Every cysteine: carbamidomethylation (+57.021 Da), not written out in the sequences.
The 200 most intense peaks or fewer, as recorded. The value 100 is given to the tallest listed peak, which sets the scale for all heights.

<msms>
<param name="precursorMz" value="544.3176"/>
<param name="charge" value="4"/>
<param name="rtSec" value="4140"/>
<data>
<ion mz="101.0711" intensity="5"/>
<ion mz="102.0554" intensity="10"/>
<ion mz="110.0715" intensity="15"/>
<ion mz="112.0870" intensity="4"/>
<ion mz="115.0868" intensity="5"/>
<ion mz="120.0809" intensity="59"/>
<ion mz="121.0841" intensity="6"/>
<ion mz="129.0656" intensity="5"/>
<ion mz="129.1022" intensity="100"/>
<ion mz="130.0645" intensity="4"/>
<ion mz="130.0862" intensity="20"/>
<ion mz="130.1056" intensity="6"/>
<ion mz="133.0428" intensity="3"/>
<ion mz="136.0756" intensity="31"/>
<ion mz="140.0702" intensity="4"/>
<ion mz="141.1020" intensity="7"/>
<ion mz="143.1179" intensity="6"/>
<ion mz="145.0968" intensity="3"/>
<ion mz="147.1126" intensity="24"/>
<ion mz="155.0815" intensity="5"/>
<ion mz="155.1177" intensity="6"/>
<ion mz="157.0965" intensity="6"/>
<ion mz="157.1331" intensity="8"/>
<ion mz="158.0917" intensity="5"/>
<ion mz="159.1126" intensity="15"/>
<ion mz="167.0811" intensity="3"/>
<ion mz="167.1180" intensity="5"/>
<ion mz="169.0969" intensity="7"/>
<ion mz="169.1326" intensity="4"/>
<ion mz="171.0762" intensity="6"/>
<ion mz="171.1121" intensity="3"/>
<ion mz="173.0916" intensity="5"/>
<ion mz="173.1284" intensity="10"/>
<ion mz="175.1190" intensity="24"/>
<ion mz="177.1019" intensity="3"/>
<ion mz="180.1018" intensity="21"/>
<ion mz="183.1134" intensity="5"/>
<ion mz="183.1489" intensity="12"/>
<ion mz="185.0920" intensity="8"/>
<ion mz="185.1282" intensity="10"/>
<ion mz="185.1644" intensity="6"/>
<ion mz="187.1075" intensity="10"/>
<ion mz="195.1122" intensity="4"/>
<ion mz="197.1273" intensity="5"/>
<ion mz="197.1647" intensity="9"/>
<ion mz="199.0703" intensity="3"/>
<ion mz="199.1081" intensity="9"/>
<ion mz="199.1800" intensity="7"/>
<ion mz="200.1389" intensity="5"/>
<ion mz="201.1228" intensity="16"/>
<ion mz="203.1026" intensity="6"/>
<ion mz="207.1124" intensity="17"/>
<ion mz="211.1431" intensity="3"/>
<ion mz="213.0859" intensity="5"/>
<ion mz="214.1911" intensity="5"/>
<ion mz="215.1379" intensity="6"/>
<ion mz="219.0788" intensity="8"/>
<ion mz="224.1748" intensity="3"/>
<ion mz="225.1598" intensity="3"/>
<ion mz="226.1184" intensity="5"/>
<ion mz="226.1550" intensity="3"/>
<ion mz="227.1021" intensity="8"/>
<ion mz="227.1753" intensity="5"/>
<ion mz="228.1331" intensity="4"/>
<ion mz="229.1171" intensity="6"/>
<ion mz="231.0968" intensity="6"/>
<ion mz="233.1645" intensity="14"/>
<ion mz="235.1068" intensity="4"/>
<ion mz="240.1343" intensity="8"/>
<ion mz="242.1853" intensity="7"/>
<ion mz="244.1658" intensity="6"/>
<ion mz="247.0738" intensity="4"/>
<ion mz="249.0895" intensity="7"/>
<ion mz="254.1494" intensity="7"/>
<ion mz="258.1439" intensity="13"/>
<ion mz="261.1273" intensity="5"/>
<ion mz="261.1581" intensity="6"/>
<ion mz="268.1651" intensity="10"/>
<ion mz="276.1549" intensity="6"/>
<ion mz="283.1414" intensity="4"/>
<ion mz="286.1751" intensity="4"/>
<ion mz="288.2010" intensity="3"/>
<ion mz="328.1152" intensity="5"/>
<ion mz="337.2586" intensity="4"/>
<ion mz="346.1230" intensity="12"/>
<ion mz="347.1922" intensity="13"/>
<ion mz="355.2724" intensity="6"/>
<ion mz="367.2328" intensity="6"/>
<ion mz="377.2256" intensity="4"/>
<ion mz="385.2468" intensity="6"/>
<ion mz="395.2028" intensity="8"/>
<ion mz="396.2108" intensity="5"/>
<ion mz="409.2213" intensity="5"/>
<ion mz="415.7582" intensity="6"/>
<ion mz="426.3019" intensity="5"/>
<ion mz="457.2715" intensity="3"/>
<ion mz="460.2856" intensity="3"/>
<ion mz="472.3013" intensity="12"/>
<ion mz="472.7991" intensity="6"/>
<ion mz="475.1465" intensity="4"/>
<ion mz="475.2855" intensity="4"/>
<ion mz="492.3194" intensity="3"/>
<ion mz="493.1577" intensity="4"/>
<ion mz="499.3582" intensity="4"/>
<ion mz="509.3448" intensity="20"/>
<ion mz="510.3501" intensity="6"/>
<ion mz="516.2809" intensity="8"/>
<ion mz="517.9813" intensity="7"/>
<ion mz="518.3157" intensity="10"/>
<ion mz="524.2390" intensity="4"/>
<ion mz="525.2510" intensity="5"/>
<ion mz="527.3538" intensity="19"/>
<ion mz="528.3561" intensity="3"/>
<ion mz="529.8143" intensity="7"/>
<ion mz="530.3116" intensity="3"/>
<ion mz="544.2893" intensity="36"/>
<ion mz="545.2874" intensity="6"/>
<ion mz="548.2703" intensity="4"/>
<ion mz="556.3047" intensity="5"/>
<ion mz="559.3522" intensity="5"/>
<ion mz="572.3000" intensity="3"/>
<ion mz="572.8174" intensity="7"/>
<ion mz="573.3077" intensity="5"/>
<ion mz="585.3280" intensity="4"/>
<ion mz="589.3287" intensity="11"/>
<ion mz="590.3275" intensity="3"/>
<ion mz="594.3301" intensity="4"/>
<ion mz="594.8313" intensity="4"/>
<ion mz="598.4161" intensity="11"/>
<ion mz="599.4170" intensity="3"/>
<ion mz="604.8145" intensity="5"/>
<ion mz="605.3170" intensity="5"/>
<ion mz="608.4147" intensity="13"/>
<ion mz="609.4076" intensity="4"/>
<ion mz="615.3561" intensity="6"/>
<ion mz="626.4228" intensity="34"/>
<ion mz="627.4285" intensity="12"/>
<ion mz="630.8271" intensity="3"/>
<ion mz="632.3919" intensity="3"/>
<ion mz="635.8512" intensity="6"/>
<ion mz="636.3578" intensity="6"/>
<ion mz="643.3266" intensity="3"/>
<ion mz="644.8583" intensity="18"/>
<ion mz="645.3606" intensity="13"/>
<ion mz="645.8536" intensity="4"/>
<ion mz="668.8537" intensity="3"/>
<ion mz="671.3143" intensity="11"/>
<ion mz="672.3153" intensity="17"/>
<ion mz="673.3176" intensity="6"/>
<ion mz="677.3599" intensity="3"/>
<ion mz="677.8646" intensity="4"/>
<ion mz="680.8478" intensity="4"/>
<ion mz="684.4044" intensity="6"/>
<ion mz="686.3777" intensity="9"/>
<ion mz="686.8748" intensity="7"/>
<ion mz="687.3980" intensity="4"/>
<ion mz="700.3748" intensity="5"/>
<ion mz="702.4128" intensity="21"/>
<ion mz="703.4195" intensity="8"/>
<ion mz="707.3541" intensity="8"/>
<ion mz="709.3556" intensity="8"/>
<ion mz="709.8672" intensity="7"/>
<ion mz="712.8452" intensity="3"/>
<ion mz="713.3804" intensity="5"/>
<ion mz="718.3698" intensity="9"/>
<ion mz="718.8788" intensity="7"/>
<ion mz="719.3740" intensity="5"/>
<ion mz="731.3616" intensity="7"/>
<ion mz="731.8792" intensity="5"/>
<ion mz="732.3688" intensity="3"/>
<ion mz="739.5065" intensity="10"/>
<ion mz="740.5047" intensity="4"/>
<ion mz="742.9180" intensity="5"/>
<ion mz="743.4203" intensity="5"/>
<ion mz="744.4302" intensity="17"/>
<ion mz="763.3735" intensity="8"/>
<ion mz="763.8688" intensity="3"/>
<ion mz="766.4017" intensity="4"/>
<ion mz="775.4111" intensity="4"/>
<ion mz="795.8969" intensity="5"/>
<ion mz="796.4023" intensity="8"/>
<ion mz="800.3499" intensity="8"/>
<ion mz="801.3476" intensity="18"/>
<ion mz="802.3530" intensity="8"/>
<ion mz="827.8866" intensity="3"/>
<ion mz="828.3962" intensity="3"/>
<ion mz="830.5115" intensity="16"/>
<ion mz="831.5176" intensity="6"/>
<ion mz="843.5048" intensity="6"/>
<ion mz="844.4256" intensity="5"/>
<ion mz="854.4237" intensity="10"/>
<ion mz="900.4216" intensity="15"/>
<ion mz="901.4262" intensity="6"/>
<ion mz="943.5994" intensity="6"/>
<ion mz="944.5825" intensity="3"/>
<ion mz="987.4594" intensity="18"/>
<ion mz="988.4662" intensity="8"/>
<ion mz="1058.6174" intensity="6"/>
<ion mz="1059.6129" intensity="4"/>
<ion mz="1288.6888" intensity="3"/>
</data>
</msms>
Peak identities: {"102.0554": "immonium E", "129.1022": "y1-H2O", "130.0862": "y1-NH3", "130.1056": "y1-H2O M+1", "147.1126": "y1", "169.1326": "b3-H2O++", "214.1911": "a2", "224.1748": "b2-H2O", "225.1598": "b2-NH3", "242.1853": "b2", "258.1439": "y2-H2O", "268.1651": "internal-IAT-H2O", "276.1549": "y2", "286.1751": "internal-IAT", "328.1152": "internal-TED-H2O", "337.2586": "b3-H2O", "346.1230": "internal-TED", "347.1922": "y3", "355.2724": "b3", "385.2468": "internal-IATV", "415.7582": "y7++", "426.3019": "b4", "457.2715": "y4-H2O", "472.3013": "y8++", "472.7991": "y8++ M+1", "475.2855": "y4", "493.1577": "internal-M[Oxidation]TED", "499.3582": "a5", "509.3448": "b5-H2O", "510.3501": "b5-H2O M+1", "527.3538": "b5", "528.3561": "b5 M+1", "529.8143": "y9++", "530.3116": "y9++ M+1", "572.3000": "y5-NH3", "585.3280": "y10-H2O++", "589.3287": "y5", "590.3275": "y5 M+1", "594.3301": "y10++", "594.8313": "y10++ M+1", "608.4147": "b6-H2O", "626.4228": "b6", "627.4285": "b6 M+1", "635.8512": "y11-H2O++", "636.3578": "y11-H2O++ M+1", "644.8583": "y11++", "645.3606": "y11++ M+1", "684.4044": "y6-H2O", "686.3777": "y12-CH4SO++", "686.8748": "y12-CH4SO++ M+1", "702.4128": "y6", "703.4195": "y6 M+1", "709.8672": "y12-NH3++", "718.3698": "y12++", "739.5065": "b7", "740.5047": "b7 M+1", "766.4017": "y13-NH3++", "830.5115": "y7", "831.5176": "y7 M+1", "943.5994": "y8", "1058.6174": "y9", "1059.6129": "y9 M+1"}
Peptide call: KIIATVLM[Oxidation]TEDIKLNKAEK (0.99)
Modifications: oxidation on M8 | Calculated monoisotopic mass: 2173.2392 Da | Mass error: +1.0 ppm | Bond coverage: 17 of 18 | Protein's organism: Homo sapiens | Measured neutral mass: 2173.241 Da | Order not shown by the fragments: K1-I2

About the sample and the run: Sample source (organism): Homo sapiens. The sample: material: fibroblast cells; treatment: interleukin 1-beta; extract: nuclear protein fraction; method: data-dependent LC-MS/MS, Q Exactive, label-free. The peptides come from proteins digested with trypsin. Fragmented by HCD.